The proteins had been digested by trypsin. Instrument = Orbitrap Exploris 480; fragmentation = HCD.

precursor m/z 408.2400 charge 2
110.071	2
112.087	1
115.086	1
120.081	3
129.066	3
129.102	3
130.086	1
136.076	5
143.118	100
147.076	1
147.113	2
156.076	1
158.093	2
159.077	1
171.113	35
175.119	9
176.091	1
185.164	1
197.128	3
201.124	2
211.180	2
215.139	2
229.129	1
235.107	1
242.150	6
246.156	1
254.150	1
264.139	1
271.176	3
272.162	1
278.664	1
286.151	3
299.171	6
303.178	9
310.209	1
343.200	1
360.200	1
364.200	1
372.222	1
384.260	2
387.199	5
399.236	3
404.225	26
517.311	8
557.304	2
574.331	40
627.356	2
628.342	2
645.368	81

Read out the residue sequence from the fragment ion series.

The precursor is at m/z 408.2400, its charge is 2+, and its neutral mass is 814.465 Da.

Reading from the C-terminal end, the y series starts at water plus a proton (19.018):
y1 175.119: +156.101 = R
y2 246.156: +71.037 = A
y3 303.178: +57.022 = G
y4 404.225: +101.047 = T
y5 517.311: +113.086 = L/I
y6 574.331: +57.020 = G
y7 645.368: +71.037 = A
Subtract the last y ion from the whole peptide (MH+): 170.10 = maybe A + V, or G + L/I; order not shown

b series (read from the N-terminus; start 1.007, a proton):
b2 171.113: +170.106 = maybe A + V, or G + L/I; order not shown
b3 242.150: +71.037 = A
b4 299.171: +57.021 = G

Combined: {170.106}AGLTGAR. These steps give only the mass of each gap. Leu and Ile weigh the same, so both are written L.

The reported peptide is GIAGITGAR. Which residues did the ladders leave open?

Gap 170.106 -> GI (170.106)
Calculated mass 814.466 Da; observed 814.465 Da.

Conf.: 0.99
Fragment ions: 112.087 -> imm. R-17, 129.066 -> internal AG, 143.118 -> a2, 158.093 -> y1-17, 159.077 -> internal TG, 171.113 -> b2, 175.119 -> y1, 197.128 -> internal IT-18, 215.139 -> internal IT, 229.129 -> y2-17, 242.150 -> b3, 246.156 -> y2, 254.150 -> internal GIT-18, 271.176 -> a4, 272.162 -> internal GIT, 278.664 -> y6-18^2, 286.151 -> y3-17, 299.171 -> b4, 303.178 -> y3, 343.200 -> internal AGIT, 387.199 -> y4-17, 399.236 -> precursor-18^2, 404.225 -> y4, 517.311 -> y5, 557.304 -> y6-17, 574.331 -> y6, 627.356 -> y7-18, 628.342 -> y7-17, 645.368 -> y7